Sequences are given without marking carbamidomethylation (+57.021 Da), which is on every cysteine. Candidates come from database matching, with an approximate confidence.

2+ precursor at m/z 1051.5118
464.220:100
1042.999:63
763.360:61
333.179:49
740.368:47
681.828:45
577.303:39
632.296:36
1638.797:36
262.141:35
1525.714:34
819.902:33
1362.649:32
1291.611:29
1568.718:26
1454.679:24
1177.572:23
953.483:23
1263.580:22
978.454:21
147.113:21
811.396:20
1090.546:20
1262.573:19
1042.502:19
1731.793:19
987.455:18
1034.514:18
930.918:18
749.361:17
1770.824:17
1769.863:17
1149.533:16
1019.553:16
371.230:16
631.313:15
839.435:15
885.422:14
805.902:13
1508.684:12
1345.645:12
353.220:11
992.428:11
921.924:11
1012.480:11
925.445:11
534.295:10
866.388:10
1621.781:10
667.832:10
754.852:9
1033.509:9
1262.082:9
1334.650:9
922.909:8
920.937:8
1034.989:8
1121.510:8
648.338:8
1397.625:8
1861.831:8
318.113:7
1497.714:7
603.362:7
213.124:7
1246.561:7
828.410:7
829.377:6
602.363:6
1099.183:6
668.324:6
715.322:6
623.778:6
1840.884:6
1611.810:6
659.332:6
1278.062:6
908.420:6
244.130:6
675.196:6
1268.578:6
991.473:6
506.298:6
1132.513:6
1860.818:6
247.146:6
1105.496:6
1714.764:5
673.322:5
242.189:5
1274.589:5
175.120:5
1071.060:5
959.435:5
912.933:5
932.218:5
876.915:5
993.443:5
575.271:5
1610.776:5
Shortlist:
1) KLEYNYNSHNVYIMADK 99%
Formula: C94H140N24O29S
Error: +7.2 ppm
Matched intensity: 78%
Cleavages seen: 16 of 16
Protein match: Green fluorescent protein (GFP, P42212)
Position in protein: 140-156
Precursor neutral mass: 2101.009 Da
Order not fixed by the main ion series: none
Annotation:
* 147.113 = y1+
* 242.189 = b2+
* 244.130 = y2-H2O+
* 262.141 = y2+
* 318.113 = internal-MAD
* 333.179 = y3+
* 353.220 = b3-H2O+
* 371.230 = b3+
* 464.220 = y4+
* 506.298 = a4+
* 534.295 = b4+
* 575.271 = b9++
* 577.303 = y5+
* 623.778 = b10-NH3++
* 631.313 = b5-NH3+
* 632.296 = b10++
* 648.338 = b5+
* 673.322 = b11-NH3++
* 681.828 = b11++
* 740.368 = y6+
* 754.852 = b12-NH3++
* 763.360 = b12++
* 811.396 = b6+
* 819.902 = b13++
* 839.435 = y7+
* 866.388 = y14++
* 876.915 = b14-NH3++
* 885.422 = b14++
* 908.420 = b7-NH3+
* 920.937 = b15++
* 925.445 = b7+
* 930.918 = y15++
* 953.483 = y8+
* 978.454 = b16++
* 987.455 = y16++
* 1012.480 = b8+
* 1042.502 = parent-H2O++
* 1042.999 = parent-NH3++
* 1090.546 = y9+
* 1132.513 = b9-NH3+
* 1149.533 = b9+
* 1177.572 = y10+
* 1246.561 = b10-NH3+
* 1263.580 = b10+
* 1274.589 = y11-NH3+
* 1291.611 = y11+
* 1334.650 = a11+
* 1362.649 = b11+
* 1454.679 = y12+
* 1497.714 = a12+
* 1508.684 = b12-NH3+
* 1525.714 = b12+
* 1568.718 = y13+
* 1621.781 = b13-NH3+
* 1638.797 = b13+
* 1714.764 = y14-NH3+
* 1731.793 = y14+
* 1840.884 = b15+
* 1860.818 = y15+
* 1861.831 = y15+ 13C

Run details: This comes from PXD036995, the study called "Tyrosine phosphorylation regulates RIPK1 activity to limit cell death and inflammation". Derived from Homo sapiens. Cleavage enzyme: trypsin. The mass spectrometer used was Orbitrap Fusion, with HCD as the fragmentation method.